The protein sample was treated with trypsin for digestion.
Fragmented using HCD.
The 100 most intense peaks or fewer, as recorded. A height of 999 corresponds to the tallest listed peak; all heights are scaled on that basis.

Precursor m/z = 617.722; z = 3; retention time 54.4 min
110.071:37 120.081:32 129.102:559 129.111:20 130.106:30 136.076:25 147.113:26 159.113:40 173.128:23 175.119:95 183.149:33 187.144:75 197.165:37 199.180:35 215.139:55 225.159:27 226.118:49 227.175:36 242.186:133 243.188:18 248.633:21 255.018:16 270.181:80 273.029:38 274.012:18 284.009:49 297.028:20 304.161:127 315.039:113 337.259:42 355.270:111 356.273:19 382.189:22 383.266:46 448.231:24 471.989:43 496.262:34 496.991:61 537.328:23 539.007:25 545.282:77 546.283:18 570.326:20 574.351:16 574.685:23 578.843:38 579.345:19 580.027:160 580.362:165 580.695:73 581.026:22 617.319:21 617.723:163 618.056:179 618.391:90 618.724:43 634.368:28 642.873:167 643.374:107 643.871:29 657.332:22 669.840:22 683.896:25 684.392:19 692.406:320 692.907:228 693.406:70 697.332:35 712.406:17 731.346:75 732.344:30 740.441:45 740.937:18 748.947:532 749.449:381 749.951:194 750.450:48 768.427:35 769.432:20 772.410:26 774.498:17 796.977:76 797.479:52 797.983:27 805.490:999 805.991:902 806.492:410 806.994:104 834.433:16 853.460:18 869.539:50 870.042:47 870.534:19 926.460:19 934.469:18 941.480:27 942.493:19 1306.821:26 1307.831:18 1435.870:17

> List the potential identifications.
LKLLVQNILKRVEER (confidence 99%)

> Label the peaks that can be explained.
175.12 y1, 199.18 LL-CO internal, 225.16 b2-NH3, 227.18 LL internal, 242.19 b2, 243.19 b2 13C, 304.16 y2, 337.26 b3-H2O, 355.27 b3, 356.27 b3 13C, 537.33 y13^3, 570.33 y9-NH3^2, 578.84 y9^2, 579.35 y9^2 13C, 580.03 y14^3, 580.36 y14^3 13C, 580.70 y14^3 13C2, 581.03 y14^3 13C3, 617.72 precursor^3, 618.06 precursor^3 13C, 618.39 precursor^3 13C2, 618.72 precursor^3 13C3, 642.87 y10^2, 643.37 y10^2 13C, 643.87 y10^2 13C2, 683.90 y11-NH3^2, 684.39 y11-NH3^2 13C, 692.41 y11^2, 692.91 y11^2 13C, 693.41 y11^2 13C2, 740.44 y12-NH3^2, 740.94 y12-NH3^2 13C, 748.95 y12^2, 749.45 y12^2 13C, 749.95 y12^2 13C2, 750.45 y12^2 13C3, 774.50 b13^2, 796.98 y13-NH3^2, 797.48 y13-NH3^2 13C, 797.98 y13-NH3^2 13C2, 805.49 y13^2, 805.99 y13^2 13C, 806.49 y13^2 13C2, 806.99 y13^2 13C3, 869.54 y14^2, 870.04 y14^2 13C